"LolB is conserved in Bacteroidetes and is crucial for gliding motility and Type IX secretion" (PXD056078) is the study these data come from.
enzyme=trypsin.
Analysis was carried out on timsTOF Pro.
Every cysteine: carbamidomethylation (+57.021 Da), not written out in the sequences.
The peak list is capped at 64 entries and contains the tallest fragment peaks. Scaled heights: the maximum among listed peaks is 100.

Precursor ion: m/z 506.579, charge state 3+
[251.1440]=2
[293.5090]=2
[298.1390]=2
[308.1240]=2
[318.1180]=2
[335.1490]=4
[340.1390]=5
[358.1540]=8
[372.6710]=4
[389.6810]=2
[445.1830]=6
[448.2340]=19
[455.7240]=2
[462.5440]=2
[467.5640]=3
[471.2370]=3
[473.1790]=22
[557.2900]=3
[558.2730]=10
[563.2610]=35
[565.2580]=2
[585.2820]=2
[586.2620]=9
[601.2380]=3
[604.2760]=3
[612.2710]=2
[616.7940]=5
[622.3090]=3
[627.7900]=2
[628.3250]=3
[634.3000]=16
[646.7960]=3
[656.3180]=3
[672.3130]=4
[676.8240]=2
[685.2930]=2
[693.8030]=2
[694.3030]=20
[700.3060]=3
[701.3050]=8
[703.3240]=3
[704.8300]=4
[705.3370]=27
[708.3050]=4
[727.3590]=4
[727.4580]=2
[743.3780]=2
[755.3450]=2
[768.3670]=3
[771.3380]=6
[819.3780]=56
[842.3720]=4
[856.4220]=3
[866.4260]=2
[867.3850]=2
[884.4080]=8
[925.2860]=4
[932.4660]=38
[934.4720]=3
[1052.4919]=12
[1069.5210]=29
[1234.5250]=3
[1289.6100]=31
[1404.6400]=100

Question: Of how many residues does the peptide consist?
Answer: 13 residues long.

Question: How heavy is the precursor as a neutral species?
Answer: The expression (m/z − 1.00728) × 3 evaluates to 1516.715 Da.

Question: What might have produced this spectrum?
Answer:
* LDGYHLNAADLCR [0.99]

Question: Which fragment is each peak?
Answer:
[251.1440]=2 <?>
[293.5090]=2 <?>
[298.1390]=2 <?>
[308.1240]=2 <?>
[318.1180]=2 <y2-NH3>
[335.1490]=4 <y2>
[340.1390]=5 <?>
[358.1540]=8 <int(GYH)>
[372.6710]=4 <?>
[389.6810]=2 <?>
[445.1830]=6 <?>
[448.2340]=19 <y3>
[455.7240]=2 <?>
[462.5440]=2 <?>
[467.5640]=3 <?>
[471.2370]=3 <int(GYHL)>
[473.1790]=22 <int(DGYH)>
[557.2900]=3 <?>
[558.2730]=10 <?>
[563.2610]=35 <y4>
[565.2580]=2 <?>
[585.2820]=2 <?>
[586.2620]=9 <b5>
[601.2380]=3 <?>
[604.2760]=3 <?>
[612.2710]=2 <?>
[616.7940]=5 <y10++>
[622.3090]=3 <?>
[627.7900]=2 <?>
[628.3250]=3 <?>
[634.3000]=16 <y5>
[646.7960]=3 <?>
[656.3180]=3 <?>
[672.3130]=4 <b12++>
[676.8240]=2 <?>
[685.2930]=2 <?>
[693.8030]=2 <y12-H2O++>
[694.3030]=20 <y12-NH3++>
[700.3060]=3 <?>
[701.3050]=8 <?>
[703.3240]=3 <?>
[704.8300]=4 <?>
[705.3370]=27 <y6>
[708.3050]=4 <?>
[727.3590]=4 <?>
[727.4580]=2 <?>
[743.3780]=2 <?>
[755.3450]=2 <?>
[768.3670]=3 <?>
[771.3380]=6 <?>
[819.3780]=56 <y7>
[842.3720]=4 <?>
[856.4220]=3 <?>
[866.4260]=2 <b8-H2O>
[867.3850]=2 <?>
[884.4080]=8 <?>
[925.2860]=4 <?>
[932.4660]=38 <y8>
[934.4720]=3 <?>
[1052.4919]=12 <b10-H2O>
[1069.5210]=29 <y9>
[1234.5250]=3 <?>
[1289.6100]=31 <y11>
[1404.6400]=100 <y12>